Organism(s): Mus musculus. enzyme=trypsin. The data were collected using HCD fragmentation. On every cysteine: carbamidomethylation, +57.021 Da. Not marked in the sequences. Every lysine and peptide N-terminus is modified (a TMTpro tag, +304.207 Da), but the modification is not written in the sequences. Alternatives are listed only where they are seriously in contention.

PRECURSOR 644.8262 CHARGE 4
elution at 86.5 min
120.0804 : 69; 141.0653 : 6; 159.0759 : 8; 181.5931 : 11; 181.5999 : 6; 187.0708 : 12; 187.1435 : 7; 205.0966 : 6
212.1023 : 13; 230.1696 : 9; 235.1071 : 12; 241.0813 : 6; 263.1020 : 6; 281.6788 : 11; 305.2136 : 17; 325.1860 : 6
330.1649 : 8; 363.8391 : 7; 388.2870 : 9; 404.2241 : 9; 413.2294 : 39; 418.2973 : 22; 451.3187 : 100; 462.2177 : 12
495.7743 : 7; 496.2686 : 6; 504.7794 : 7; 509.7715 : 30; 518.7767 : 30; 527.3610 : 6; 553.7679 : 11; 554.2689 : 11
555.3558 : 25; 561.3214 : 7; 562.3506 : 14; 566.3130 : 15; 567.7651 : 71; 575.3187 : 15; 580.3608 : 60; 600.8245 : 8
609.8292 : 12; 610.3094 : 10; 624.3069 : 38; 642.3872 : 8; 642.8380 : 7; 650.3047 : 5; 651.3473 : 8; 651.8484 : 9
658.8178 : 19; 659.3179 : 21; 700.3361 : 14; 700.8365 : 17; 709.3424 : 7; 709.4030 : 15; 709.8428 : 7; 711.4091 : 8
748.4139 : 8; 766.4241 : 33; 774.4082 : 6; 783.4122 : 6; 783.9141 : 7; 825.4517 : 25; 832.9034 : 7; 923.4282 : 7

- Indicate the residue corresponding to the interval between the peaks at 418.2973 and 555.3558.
  Measured gap 137.0585 versus residue mass 137.0589: a match to histidine (H).

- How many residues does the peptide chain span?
  Residues: 17.

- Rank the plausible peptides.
  1. LHSS(+79.97)NPNLSTLDFGEEK: 85%
2. LHS(+79.97)SNPNLSTLDFGEEK: 15%

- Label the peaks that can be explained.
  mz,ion
120.0804,immonium F
159.0759,internal-GE-CO
187.0708,internal-GE
205.0966,internal-FG
212.1023,internal-NP
235.1071,internal-DF-CO
263.1020,internal-DF
281.6788,y2-H2O++
305.2136,whole tag
325.1860,internal-PNL
330.1649,internal-TLD
413.2294,b5-H3PO4++
418.2973,b1+
451.3187,y1+
462.2177,b5++
518.7767,b7-H3PO4++
527.3610,a2+
555.3558,b2+
562.3506,y2-H2O+
567.7651,b7++
575.3187,b8-H3PO4++
580.3608,y2+
624.3069,b8++
642.3872,b3+
658.8178,b9-H2O++
659.3179,b9-H2O++ isotope
709.3424,b10-H2O++
709.4030,y3+
709.8428,b10-H2O++ isotope
711.4091,b4-H3PO4+
748.4139,y4-H2O+
766.4241,y4+
783.4122,b12-H3PO4++
783.9141,b12-H3PO4++ isotope
825.4517,b5-H3PO4+
923.4282,b5+

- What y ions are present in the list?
  y1, y2, y3 and y4.

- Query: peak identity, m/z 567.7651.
  The signal at m/z 567.7651 corresponds to b7++, namely the first 7 residues (LHSSNPN), charge 2+.

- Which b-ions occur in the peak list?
  b1, b2, b3, b5, b7 and b8.

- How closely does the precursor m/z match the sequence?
  Theory gives m/z 644.8277; the error is then -2.3 ppm.